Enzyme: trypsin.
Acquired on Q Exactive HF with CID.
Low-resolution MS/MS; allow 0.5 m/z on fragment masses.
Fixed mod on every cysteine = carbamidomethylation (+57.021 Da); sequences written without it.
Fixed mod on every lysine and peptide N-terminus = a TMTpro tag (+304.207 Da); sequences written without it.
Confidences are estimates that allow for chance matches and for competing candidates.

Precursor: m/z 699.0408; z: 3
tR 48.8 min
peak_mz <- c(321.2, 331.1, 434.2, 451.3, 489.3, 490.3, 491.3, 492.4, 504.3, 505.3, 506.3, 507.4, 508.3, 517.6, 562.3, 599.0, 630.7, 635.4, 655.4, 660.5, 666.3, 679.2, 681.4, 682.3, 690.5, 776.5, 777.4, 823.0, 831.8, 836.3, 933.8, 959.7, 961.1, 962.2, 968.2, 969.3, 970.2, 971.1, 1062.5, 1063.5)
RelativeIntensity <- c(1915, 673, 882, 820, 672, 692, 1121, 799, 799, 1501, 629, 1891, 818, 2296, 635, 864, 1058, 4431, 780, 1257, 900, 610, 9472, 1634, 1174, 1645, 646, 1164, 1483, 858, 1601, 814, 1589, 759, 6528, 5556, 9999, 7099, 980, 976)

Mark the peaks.
y1+ +K at 451.3 | y4+ +PVE at 776.5 | y6++ +TR at 517.6 | y8++ +PE at 630.7 | y11++ +QCN at 831.8 | b1+ +E at 434.2 | b4+ +QCN at 836.3 | b6+ +PE at 1062.5 | b8++ +TR at 660.5 | b11++ +PVE at 823.0 | y4+ 13C at 777.4

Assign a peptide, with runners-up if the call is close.
EQCNPETRPVEK (confidence 0.99)

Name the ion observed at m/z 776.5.
Identity of m/z 776.5: y4+ - the last 4 residues (PVEK), charge 1+.

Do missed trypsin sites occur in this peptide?
There are none.

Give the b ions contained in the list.
b1, b4, b6, b8 and b11.